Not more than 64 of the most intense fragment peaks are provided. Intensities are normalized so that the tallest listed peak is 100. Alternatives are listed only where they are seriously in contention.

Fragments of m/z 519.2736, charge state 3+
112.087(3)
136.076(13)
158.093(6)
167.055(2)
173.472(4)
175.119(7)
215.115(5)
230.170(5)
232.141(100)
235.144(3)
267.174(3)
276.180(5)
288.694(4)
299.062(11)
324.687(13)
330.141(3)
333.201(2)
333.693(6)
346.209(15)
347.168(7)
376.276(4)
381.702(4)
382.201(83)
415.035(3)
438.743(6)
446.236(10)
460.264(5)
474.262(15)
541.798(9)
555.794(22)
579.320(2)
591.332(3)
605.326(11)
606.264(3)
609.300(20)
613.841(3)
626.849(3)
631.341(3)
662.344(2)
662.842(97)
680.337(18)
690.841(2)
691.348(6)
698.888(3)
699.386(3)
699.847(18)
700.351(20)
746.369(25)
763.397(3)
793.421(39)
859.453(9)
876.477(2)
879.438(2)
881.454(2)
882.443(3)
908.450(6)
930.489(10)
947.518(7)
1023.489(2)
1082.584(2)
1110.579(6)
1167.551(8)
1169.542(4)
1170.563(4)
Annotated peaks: 175.12 (y_1 +R) | 232.14 (y_2 +G) | 347.17 (y_3 +N[+0.9840]) | 446.24 (y_4 +V) | 609.30 (y_5 +Y) | 680.34 (y_6 +A) | 793.42 (y_7 +L) | 908.45 (y_8 +D) | 267.17 (b_2 2+ +[+229.1629]-FR) | 324.69 (b_3 2+ +D) | 763.40 (b_4 +D) | 382.20 (b_4 2+) | 876.48 (b_5 +L) | 438.74 (b_5 2+) | 947.52 (b_6 +A) | 474.26 (b_6 2+) | 1110.58 (b_7 +Y) | 555.79 (b_7 2+) | 605.33 (b_8 2+ +V) | 662.84 (b_9 2+ +N[+0.9840]) | 691.35 (b_10 2+ +G) | 158.09 (y_1-NH3) | 215.12 (y_2-NH3) | 330.14 (y_3-NH3) | 631.34 (b_3-NH3) | 746.37 (b_4-NH3) | 859.45 (b_5-NH3) | 930.49 (b_6-NH3) | 1082.58 (a_7) | 112.09 (imm R-NH3) | 136.08 (imm Y) | 230.17 (intact tag)
Suggested sequence: [+229.1629]-FRDDLAYVN[+0.9840]GR
Estimated confidence: 99%
Chemical formula: C66[13C]4H107N18[15N]O21; Error: -0.2 ppm; Explained intensity: 77%; Cleavages seen: 9 of 10; Protein's organism: Chlamydomonas reinhardtii; Neutral mass: 1554.799 Da; Stretches of unproven order: F1-R2

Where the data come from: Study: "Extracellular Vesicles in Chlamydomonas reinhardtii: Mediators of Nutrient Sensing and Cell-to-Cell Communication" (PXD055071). Sample organism: Chlamydomonas reinhardtii. Cleaved with trypsin. For these measurements the instrument was Orbitrap Fusion and fragmentation was done by HCD.